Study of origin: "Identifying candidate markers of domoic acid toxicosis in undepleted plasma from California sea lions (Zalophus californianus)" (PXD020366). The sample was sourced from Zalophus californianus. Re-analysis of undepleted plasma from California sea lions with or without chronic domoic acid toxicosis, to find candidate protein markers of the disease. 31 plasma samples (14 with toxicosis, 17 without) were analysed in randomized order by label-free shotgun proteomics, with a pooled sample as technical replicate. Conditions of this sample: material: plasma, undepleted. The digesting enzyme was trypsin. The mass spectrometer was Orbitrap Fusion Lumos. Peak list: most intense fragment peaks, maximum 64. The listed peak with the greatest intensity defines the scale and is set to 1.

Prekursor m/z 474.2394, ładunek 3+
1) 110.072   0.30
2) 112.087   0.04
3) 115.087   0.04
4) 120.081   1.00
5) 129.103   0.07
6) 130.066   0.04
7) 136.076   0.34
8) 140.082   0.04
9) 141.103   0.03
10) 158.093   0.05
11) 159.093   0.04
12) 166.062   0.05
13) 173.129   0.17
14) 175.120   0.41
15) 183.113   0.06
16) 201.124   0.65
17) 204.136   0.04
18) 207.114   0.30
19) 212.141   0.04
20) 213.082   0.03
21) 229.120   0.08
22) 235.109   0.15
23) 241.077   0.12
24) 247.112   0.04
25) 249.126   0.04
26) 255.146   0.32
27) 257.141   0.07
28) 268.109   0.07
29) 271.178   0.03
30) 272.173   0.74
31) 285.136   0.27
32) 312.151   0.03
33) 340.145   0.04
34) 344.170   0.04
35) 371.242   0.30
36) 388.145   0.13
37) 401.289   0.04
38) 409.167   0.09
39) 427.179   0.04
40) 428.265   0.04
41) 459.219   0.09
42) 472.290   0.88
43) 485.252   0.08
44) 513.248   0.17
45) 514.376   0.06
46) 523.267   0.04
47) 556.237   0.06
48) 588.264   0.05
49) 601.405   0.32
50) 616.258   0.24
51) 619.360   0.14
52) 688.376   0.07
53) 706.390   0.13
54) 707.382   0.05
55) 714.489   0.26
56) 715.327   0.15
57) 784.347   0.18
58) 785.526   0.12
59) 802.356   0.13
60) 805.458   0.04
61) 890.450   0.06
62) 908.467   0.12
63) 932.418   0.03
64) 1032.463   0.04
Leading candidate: DLFHCVSFTVPR, probability 99%
Chemical formula: C65H97N17O17S
Monoisotopic mass: 1419.6969 Da
Precursor mass error: -0.4 ppm
Explained intensity: 76%
Taxon: Zalophus californianus
Measured neutral mass: 1419.696 Da
Fragment annotation: immonium H (110.072), immonium R-NH3 (112.087), immonium F (120.081), y1-NH3 (158.093), y1 (175.120), a2 (201.124), SF-CO internal (207.114), HC-CO internal (213.082), b2 (229.120), SF internal (235.109), HC internal (241.077), FT internal (249.126), y2-NH3 (255.146), FH-CO internal (257.141), y2 (272.173), FH internal (285.136), HCV internal (340.145), y3 (371.242), FHC internal (388.145), HCVS internal (427.179), y4 (472.290), a4 (485.252), b4 (513.248), y9 2+ (523.267), a5 (588.264), b5 (616.258), y5 (619.360), y6-H2O (688.376), y6 (706.390), b6 (715.327), b7-H2O (784.347), b7 (802.356), y7 (805.458), y8 (908.467), b9-H2O (1032.463)